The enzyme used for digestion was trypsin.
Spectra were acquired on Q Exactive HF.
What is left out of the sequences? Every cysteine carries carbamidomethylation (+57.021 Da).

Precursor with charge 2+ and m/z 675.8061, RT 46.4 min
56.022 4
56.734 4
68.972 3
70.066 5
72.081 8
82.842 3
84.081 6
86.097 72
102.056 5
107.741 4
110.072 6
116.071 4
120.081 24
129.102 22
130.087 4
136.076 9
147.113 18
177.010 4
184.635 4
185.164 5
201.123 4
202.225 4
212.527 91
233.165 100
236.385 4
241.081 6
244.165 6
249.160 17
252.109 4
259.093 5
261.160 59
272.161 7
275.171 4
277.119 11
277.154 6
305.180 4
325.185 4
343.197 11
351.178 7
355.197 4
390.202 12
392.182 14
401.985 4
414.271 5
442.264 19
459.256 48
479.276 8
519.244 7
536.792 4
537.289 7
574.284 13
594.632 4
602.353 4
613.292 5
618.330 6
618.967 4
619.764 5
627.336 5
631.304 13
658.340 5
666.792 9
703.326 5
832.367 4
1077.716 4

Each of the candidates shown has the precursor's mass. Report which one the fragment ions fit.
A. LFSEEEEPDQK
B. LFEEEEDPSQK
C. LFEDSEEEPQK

Chosen: B (LFEEEEDPSQK). For the b and y ions, the match counts are 4 for A, 9 for B and 4 for C.

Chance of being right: 99%
What each peak is:
70.07	imm(P)
84.08	imm(K-NH3)
86.10	imm(L/I)
102.06	imm(E)
120.08	imm(F)
129.10	y1-H2O
130.09	y1-NH3
147.11	y1
233.17	a2
241.08	int. EE-H2O
259.09	int. EE
261.16	b2
275.17	y2
277.12	int. FE
390.20	b3
459.26	y4
519.24	b4
574.28	y5
703.33	y6
832.37	y7